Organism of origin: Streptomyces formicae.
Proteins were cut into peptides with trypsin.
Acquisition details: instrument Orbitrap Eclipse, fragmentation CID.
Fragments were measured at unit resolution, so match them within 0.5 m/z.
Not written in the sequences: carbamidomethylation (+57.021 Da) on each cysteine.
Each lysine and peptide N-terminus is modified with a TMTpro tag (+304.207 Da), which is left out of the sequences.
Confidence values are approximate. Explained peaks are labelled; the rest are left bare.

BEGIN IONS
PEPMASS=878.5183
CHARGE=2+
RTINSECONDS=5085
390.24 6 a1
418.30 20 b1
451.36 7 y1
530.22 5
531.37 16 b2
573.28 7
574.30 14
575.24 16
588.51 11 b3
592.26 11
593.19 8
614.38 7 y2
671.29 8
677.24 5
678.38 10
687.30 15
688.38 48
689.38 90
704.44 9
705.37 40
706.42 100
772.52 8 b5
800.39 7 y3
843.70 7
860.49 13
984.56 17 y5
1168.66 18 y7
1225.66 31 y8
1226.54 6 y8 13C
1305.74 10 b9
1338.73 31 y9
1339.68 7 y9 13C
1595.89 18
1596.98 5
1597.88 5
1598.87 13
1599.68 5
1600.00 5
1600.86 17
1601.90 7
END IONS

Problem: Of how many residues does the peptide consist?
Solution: Its length is 10 residues.

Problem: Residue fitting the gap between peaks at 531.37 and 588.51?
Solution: Difference 57.14, in line with glycine (G) (residue mass 57.02).

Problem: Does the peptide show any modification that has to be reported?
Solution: Negative.

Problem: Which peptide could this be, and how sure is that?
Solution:
#1 LLGPSPSWYK, 0.99

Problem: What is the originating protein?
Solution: nitrile hydratase (KY5_3067c, A0A291Q9C3), residues 113 to 122.

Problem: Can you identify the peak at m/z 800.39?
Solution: m/z 800.39 is assigned as y3, that is, the last 3 residues (WYK), charge 1+.

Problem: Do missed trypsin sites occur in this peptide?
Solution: Count: 0.

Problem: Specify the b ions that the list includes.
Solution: b1, b2, b3, b5 and b9.